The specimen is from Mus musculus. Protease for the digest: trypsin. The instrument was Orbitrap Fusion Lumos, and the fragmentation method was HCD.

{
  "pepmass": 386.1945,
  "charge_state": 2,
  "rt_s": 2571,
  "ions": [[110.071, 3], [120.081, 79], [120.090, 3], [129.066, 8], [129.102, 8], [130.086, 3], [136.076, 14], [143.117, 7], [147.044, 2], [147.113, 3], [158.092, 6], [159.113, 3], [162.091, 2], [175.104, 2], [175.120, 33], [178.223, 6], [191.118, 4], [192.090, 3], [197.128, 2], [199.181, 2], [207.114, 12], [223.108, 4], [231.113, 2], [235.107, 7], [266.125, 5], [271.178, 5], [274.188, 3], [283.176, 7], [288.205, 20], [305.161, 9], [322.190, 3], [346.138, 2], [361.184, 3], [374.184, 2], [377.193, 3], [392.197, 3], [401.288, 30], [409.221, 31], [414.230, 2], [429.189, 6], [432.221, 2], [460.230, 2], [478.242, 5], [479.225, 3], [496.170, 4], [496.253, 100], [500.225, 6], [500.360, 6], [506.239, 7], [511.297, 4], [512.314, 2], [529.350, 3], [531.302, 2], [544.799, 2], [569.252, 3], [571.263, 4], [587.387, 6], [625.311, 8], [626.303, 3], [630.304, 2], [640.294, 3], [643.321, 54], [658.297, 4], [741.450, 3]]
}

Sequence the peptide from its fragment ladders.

A neutral mass of 770.374 Da follows from the precursor at m/z 386.1945 with charge 2+.

y ladder as read from the C-terminus, with water plus a proton (19.018) as the base:
y1 175.120: +156.102 = R
y2 322.190: +147.070 = F
y3 409.221: +87.031 = S
y4 496.253: +87.032 = S
y5 643.321: +147.068 = F
Intact peptide (MH+) less the final y ion: 128.06 = tentatively Q, or A + G, order unknown

So far the sequence reads <gap 128.06>FSSFR, with masses in place of the unread parts.

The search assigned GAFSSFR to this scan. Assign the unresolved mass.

- GA: calculated 128.059, observed 128.06
Its calculated mass is 770.371 Da, and the precursor gives 770.374.

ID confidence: 0.99
Assignments: 496.253: y4; 120.081: imm. F; 643.321: y5; 175.120: y1; 409.221: y3; 207.114: internal FS-CO; 305.161: y2-NH3; 129.066: b2; 625.311: y5-H2O; 235.107: internal FS; 158.092: y1-NH3; 478.242: y4-H2O; 322.190: y2; 377.193: parent-H2O++; 479.225: y4-NH3; 392.197: y3-NH3